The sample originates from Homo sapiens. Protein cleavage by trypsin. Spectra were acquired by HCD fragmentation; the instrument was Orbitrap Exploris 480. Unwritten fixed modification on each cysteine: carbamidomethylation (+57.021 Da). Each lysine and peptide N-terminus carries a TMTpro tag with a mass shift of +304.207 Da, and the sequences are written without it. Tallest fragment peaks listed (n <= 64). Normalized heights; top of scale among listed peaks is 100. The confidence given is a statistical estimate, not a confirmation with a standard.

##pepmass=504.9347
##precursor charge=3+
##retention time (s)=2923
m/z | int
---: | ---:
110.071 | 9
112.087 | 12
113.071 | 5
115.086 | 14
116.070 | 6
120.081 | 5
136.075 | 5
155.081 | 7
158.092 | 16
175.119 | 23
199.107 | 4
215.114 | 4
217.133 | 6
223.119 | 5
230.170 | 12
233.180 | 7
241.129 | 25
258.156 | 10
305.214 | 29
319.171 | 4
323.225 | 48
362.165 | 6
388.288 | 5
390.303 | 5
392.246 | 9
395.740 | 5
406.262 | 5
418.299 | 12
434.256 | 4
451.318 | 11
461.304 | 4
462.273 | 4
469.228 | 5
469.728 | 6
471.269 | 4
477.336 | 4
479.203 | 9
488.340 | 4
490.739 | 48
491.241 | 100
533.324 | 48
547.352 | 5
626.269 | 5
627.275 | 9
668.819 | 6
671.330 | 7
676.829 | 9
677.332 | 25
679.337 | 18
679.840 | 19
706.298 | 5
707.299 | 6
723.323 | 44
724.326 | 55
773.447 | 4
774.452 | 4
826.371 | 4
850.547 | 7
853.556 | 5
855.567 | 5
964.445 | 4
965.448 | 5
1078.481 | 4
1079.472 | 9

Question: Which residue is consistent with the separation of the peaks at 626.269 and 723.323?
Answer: The match is proline (P): gap 97.054, residue mass 97.053.

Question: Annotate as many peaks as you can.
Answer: [(175.119, "y1+ +R"), (319.171, "y3+ +SG"), (479.203, "y4+ +C"), (626.269, "y5+ +F"), (723.323, "y6+ +P"), (362.165, "y6++"), (490.739, "y8++ +TR"), (418.299, "b1+ +L"), (533.324, "b2+ +D"), (395.740, "b4++ +TR"), (158.092, "y1-NH3+"), (215.114, "y2-NH3+"), (706.298, "y6-NH3+"), (1078.481, "y9-NH3+"), (773.447, "b4-NH3+"), (390.303, "a1+"), (112.087, "imm(R-NH3)"), (120.081, "imm(F)"), (305.214, "tag ion")]

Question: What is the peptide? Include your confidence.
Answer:
1. LDTRPFCSGR	very strong